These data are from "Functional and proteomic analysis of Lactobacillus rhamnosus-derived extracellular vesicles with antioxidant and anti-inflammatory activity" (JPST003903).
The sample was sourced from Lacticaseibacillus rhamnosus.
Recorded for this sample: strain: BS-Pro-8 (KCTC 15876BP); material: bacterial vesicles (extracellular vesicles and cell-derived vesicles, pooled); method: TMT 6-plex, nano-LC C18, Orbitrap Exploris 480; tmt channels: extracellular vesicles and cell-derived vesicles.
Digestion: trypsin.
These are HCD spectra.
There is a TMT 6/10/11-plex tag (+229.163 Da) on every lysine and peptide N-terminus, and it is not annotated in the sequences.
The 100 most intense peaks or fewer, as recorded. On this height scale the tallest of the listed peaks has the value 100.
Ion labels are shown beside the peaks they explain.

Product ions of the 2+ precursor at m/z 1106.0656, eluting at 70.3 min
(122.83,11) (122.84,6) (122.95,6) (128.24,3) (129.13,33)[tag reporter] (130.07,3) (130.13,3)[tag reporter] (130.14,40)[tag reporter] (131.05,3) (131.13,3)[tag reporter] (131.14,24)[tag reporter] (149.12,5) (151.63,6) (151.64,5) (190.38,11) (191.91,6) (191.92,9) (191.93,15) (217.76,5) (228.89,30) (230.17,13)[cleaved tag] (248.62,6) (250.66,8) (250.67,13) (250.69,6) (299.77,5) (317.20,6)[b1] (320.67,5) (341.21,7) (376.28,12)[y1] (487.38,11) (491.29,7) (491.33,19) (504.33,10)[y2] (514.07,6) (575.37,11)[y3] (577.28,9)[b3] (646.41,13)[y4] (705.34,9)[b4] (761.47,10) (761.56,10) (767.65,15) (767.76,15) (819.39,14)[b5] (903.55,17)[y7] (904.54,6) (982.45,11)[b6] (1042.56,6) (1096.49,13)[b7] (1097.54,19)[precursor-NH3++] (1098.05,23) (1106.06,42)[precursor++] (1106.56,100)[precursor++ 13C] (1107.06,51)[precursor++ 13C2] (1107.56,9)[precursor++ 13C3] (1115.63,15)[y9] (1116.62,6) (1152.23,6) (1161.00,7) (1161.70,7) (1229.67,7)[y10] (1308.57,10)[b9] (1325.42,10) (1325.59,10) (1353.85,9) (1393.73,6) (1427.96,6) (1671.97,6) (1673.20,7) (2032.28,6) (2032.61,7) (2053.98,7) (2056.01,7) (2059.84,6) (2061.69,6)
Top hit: SMEQNYNPDGTVAAQK
Assignment confidence: 99%
PTMs: only the fixed ones
Error: +5.6 ppm
Backbone bonds with an ion: 11 of 15
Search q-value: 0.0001
Order not shown by the fragments: M2-E3, P8-D9, G10-V12